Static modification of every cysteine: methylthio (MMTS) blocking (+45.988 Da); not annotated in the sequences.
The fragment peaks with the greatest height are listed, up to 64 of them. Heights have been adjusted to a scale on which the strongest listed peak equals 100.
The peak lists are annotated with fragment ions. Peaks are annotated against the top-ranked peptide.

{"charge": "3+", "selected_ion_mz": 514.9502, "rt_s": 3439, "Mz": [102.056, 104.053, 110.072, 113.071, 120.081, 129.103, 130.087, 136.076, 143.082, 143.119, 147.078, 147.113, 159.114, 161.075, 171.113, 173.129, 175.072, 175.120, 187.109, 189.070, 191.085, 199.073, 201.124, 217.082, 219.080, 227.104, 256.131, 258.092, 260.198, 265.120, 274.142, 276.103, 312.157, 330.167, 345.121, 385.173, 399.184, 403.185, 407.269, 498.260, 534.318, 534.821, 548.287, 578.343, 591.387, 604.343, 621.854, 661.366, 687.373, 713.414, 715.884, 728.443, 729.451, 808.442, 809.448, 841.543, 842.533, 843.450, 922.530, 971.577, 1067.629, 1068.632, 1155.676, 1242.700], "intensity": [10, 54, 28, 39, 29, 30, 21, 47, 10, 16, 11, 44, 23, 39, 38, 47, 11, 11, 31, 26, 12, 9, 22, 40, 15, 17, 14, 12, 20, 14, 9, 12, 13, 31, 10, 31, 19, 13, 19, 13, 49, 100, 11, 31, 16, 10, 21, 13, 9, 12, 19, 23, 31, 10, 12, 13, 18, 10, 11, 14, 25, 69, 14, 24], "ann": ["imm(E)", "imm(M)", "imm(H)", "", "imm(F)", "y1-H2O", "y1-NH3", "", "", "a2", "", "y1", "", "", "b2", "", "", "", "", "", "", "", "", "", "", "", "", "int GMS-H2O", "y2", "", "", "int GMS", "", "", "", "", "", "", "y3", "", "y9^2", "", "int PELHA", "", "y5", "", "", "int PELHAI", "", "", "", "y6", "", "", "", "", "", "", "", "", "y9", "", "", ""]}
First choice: IGMSSPELHAIFLK
Est. probability: 0.99
Error: +0.8 ppm
Intensity explained: 32%
Protein match: Uncharacterized ABC transporter ATP-binding protein YDR061W (YDR061W, Q12298)
Location: 385-398
Species: Saccharomyces cerevisiae
Order not fixed by the main ion series: I1-G2, M3-S5, P6-L8, A10-I11

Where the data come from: Sample organism: Saccharomyces cerevisiae. The sample: material: mitochondria; method: Orbitrap Exploris 480, DDA positive mode. Enzyme used for proteolysis: trypsin.